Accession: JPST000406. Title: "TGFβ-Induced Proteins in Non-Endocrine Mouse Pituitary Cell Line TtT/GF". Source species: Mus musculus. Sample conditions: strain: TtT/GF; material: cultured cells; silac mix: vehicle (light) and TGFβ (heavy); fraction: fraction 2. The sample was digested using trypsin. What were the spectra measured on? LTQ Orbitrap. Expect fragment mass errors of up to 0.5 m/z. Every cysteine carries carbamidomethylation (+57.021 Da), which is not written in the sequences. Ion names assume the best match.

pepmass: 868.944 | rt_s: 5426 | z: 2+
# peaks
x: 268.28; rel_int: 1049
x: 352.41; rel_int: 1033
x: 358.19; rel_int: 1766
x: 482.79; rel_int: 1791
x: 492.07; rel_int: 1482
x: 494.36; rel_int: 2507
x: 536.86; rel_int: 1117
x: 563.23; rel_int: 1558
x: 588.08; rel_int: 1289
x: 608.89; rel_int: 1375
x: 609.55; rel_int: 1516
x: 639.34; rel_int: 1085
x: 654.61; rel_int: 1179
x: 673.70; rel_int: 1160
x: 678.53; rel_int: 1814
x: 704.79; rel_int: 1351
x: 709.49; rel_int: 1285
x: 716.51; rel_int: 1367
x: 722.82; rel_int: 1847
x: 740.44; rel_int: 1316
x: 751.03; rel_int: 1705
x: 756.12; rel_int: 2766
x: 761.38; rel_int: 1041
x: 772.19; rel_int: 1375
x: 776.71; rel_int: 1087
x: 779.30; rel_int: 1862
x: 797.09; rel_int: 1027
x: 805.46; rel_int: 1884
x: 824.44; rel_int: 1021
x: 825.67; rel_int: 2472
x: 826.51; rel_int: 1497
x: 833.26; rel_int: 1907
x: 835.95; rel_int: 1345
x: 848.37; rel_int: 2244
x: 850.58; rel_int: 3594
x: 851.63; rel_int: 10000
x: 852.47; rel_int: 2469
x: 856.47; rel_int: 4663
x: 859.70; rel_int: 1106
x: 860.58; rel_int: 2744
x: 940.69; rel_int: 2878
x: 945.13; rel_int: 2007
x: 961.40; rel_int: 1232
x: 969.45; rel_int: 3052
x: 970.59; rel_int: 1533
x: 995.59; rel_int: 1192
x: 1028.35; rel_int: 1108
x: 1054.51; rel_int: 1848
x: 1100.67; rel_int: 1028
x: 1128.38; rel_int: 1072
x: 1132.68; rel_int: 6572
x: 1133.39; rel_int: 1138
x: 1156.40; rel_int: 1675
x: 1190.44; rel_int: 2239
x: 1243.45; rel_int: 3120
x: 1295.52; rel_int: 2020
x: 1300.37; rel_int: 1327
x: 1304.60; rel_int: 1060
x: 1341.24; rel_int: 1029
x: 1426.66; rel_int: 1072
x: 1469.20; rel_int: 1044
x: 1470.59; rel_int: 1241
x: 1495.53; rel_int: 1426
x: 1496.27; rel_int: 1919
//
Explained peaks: 268.28 y2 +DK(+6.02), 709.49 y6, 856.47 y7 +F, 969.45 y8 +I, 1132.68 y9 +Y, 1295.52 y10 +Y, 1495.53 y12 +EA, 1028.35 b8, 1156.40 b9 +Q, 563.23 y5-H2O, 740.44 a6, 970.59 y8 M+1
Sequence: LQEAYYIFQELADK(+6.02)
ID confidence: near certain, 99%
Mods: a heavy SILAC label on K14
Molecular formula: C75[13C]6H119N17O25
Calculated monoisotopic mass: 1735.8764 Da
Intensity explained: 23%
Bonds covered: 8 of 13
Source protein: Coatomer subunit epsilon (Cope, O89079)
Location: 198-211
Neutral mass: 1735.873 Da